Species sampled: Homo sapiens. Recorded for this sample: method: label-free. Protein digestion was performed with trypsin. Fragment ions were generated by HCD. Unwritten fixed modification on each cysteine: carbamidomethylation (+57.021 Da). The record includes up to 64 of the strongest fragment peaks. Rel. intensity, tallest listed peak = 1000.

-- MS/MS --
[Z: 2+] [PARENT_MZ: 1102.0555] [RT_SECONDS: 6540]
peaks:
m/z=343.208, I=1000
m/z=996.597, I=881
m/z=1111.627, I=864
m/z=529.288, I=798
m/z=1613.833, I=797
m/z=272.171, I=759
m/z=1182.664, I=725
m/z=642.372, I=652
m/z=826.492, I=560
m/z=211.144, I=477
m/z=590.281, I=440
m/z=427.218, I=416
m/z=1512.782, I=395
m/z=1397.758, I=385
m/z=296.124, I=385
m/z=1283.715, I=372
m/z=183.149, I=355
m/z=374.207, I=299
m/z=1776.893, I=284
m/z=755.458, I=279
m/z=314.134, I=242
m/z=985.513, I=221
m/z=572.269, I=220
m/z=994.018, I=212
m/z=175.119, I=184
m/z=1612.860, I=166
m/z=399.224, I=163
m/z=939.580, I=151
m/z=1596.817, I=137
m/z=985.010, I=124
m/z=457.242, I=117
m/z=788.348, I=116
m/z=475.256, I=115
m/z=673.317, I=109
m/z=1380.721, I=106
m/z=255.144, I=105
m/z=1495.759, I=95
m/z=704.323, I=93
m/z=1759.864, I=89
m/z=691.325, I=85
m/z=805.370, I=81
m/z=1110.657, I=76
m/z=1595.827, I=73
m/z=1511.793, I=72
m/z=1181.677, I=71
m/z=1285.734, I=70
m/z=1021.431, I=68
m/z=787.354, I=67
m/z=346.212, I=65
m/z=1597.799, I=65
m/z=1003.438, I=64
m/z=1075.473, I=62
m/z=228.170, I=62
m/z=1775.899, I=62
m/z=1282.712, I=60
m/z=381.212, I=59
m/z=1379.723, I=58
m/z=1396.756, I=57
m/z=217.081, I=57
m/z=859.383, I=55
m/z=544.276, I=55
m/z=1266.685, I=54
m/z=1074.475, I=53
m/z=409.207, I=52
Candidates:
1) DTPLYTDNTAN[Deamidated]GIALLWAPR, probability 0.99
Mods: deamidation on N11; Molecular formula: C99H151N25O32; Backbone bonds with an ion: 18 of 19; Organism: Homo sapiens
Fragment ions: y1+ = 175.119; internal PL-CO = 183.149; internal PL = 211.144; b2+ = 217.081; y2-NH3+ = 255.144; y2+ = 272.171; b3-H2O+ = 296.124; b3+ = 314.134; y3+ = 343.208; internal PLY = 374.207; a4+ = 399.224; b4-H2O+ = 409.207; b4+ = 427.218; internal TPLY = 475.256; y4+ = 529.288; b5-H2O+ = 572.269; b5+ = 590.281; y5+ = 642.372; b6-H2O+ = 673.317; b6+ = 691.325; internal PLYTDN = 704.323; y6+ = 755.458; b7-H2O+ = 788.348; y7+ = 826.492; y8+ = 939.580; y18-H2O++ = 985.010; y18-NH3++ = 985.513; y18++ = 994.018; y9+ = 996.597; b9-H2O+ = 1003.438; b10-H2O+ = 1074.475; b10-H2O+ isotope = 1075.473; y10+ = 1111.627; y11+ = 1182.664; y12-NH3+ = 1266.685; y12+ = 1283.715; y13-NH3+ = 1380.721; y13+ = 1397.758; y14-NH3+ = 1495.759; y14+ = 1512.782; y15-H2O+ = 1595.827; y15-H2O+ isotope = 1596.817; y15+ = 1613.833; y16-NH3+ = 1759.864; y16+ = 1776.893